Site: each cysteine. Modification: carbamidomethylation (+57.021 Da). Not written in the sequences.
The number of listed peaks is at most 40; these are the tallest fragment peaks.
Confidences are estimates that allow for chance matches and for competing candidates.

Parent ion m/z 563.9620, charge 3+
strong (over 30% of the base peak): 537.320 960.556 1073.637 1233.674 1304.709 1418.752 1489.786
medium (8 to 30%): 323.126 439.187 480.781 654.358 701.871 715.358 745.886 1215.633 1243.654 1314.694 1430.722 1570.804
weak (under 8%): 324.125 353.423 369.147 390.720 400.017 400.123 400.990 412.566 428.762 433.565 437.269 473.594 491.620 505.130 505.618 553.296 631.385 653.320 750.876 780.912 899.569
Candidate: EAANACLSTVQTLRR
Est. probability: 99%
Monoisotopic mass: 1688.8628 Da; Backbone bonds with an ion: 8 of 14
Marked peaks:
m/z 1233.674: y10+
m/z 1418.752: y12+
m/z 1073.637: y9+
m/z 1489.786: y13+
m/z 1304.709: y11+
m/z 960.556: y8+
m/z 537.320: y9++
m/z 480.781: y8++
m/z 439.187: b5-H2O+
m/z 780.912: y14++
m/z 437.269: y7++

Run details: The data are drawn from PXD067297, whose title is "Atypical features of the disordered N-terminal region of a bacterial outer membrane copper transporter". The specimen is from Caulobacter vibrioides NA1000. Sample conditions: strain: NA1000; medium: PYE. The digestion used trypsin. Mass spectrometer: timsTOF Pro.